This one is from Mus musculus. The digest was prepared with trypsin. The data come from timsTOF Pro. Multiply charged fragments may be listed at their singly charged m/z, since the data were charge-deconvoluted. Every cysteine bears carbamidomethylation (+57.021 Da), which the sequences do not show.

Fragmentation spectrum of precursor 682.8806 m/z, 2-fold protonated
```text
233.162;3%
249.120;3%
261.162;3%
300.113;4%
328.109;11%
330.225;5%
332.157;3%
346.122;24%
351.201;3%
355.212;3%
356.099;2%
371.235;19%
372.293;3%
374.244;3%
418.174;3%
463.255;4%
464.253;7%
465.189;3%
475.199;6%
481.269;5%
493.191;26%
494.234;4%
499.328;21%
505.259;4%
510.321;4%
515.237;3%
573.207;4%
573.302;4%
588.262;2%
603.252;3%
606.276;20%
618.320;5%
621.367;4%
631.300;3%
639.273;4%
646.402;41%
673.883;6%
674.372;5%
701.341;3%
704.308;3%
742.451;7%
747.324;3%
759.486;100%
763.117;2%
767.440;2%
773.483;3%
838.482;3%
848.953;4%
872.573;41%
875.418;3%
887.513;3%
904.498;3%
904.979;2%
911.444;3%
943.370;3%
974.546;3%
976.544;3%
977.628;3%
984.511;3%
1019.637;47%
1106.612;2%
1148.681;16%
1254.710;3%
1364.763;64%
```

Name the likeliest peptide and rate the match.
1) DTEFILFKPVR [0.99]

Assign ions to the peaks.
328.11 b3-H2O, 346.12 b3, 371.24 y3, 374.24 FIL internal, 493.19 b4, 499.33 y4, 510.32 y8++, 588.26 b5-H2O, 606.28 b5, 646.40 y5, 673.88 precursor-H2O++, 674.37 precursor-NH3++, 701.34 b6-H2O, 742.45 y6-NH3, 759.49 y6, 872.57 y7, 1019.64 y8, 1148.68 y9

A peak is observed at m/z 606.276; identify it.
The peak at m/z 606.276 is b5: the first 5 residues (DTEFI), charge 1+.